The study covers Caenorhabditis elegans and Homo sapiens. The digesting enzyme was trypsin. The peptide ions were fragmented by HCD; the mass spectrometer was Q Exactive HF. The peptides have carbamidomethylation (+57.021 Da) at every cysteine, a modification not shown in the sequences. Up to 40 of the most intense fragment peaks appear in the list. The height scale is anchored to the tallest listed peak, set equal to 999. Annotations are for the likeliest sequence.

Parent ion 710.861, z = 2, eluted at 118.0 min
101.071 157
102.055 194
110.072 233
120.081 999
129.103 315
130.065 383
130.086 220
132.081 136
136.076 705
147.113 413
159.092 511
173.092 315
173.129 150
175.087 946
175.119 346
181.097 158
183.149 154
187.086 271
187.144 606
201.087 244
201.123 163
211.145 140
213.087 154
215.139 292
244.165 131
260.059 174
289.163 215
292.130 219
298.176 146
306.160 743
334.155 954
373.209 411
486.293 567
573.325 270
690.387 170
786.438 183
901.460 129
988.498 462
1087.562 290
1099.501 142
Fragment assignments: 102.06 (Imm-E), 120.08 (Imm-F), 129.10 (y1-H2O), 130.09 (y1-NH3), 147.11 (y1), 159.09 (Imm-W), 183.15 (internal PL-CO), 211.15 (internal PL), 298.18 (internal SPL), 306.16 (a2), 334.16 (b2), 486.29 (y4), 573.33 (y5), 786.44 (y8), 901.46 (y9), 988.50 (y10), 1087.56 (y11)
Candidate peptides:
#1 FWVSDGGVSPLEK (high)
Mods: none | Chemical formula: C66H97N15O20 | Calculated monoisotopic mass: 1419.7034 Da | Matched intensity: 50% | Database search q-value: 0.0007 | Precursor neutral mass: 1419.707 Da | Residues whose order the peaks leave open: F1-W2, G6-V8, P10-E12